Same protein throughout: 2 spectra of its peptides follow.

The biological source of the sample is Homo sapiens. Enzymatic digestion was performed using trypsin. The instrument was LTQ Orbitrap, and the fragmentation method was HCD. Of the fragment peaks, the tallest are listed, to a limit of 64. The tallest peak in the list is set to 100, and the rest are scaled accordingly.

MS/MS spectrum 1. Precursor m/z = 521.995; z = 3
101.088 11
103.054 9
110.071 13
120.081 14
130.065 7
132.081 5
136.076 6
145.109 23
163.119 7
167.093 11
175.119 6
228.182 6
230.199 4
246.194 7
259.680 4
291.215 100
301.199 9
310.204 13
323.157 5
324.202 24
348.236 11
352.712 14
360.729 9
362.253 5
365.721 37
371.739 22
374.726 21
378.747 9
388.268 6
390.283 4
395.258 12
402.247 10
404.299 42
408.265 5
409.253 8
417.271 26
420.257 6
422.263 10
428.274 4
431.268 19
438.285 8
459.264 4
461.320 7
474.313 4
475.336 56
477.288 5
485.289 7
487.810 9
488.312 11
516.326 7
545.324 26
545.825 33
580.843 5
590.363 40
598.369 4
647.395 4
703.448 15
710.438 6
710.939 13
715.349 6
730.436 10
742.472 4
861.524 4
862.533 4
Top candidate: [+144.1021]-TK[+144.1021]ETLLDAIK[+144.1021] (secure)
Peak labels:
cleaved tag	145.109
b2²⁺	259.680
y1	291.215
b3²⁺	324.202
b4-H2O²⁺	365.721
b4²⁺	374.726
int K[+144.1021]E	402.247
y2	404.299
b5-H2O²⁺	422.263
b5²⁺	431.268
y3	475.336
b6²⁺	487.810
b6²⁺ isotope	488.312
b7²⁺	545.324
b7²⁺ isotope	545.825
b8²⁺	580.843
y4	590.363
b3	647.395
y5	703.448
b4-H2O	730.436
b5	861.524
b5 isotope	862.533

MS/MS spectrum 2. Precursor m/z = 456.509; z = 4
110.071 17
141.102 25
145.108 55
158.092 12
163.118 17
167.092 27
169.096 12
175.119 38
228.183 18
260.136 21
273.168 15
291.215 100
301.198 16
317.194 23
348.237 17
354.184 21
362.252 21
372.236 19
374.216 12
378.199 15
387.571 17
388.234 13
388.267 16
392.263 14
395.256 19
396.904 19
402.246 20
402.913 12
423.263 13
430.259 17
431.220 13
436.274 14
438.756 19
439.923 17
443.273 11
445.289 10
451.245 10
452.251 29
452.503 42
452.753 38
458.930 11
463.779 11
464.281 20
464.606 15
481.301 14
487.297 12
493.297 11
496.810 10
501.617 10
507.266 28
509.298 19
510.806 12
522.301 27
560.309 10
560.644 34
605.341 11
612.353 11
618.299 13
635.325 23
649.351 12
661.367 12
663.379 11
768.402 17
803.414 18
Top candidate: [+144.1021]-DK[+144.1021]ESK[+144.1021]PAQGQFR (secure)
Peak labels:
cleaved tag	145.108
y1-NH3	158.092
y1	175.119
b1	260.136
b7³⁺	396.904
precursor-NH3⁴⁺	452.251
precursor-NH3⁴⁺ isotope	452.503
precursor-NH3⁴⁺ 2nd isotope	452.753
y4	507.266
b5²⁺	510.806
y5-NH3	618.299
y5	635.325
y7	803.414

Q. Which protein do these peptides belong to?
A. Collagen alpha-1(XIV) chain (COL14A1, Q05707).